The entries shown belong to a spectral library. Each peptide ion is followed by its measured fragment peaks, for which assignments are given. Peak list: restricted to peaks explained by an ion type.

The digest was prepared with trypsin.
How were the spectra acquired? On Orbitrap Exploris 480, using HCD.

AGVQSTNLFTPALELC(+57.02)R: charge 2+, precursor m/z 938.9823
129.10 4 internal GV-CO
157.10 3 internal GV
175.12 8 y1
198.09 4 internal QS-H2O
200.14 5 a3
216.10 7 internal QS
228.13 27 b3
285.16 5 internal GVQ
297.16 2 internal VQS-H2O
315.17 2 internal VQS
328.20 3 a4
335.15 6 y2
356.19 12 b4
416.21 4 internal VQST
425.21 3 b5-H2O
443.22 5 b5
448.23 11 y3
526.26 5 b6-H2O
527.24 8 b6-NH3
544.27 5 b6
577.27 12 y4
640.30 3 b7-H2O
641.29 5 b7-NH3
658.31 4 b7
690.36 6 y5
753.39 3 b8-H2O
754.37 7 b8-NH3
761.40 4 y6
771.40 12 b8
816.41 4 y14-H2O^2+
841.42 3 y7-NH3
858.45 100 y7
901.44 3 b9-NH3
959.50 62 y8
1019.52 3 b10
1088.56 4 y9-H2O
1106.56 92 y9
1219.65 32 y10
1316.67 3 y11-NH3
1333.69 36 y11
1417.72 2 y12-NH3
1434.74 27 y12
1503.76 2 y13-H2O
1504.75 4 y13-NH3
1521.77 37 y13
1632.81 3 y14-NH3
1649.82 3 y14
Estimated probability: 0.99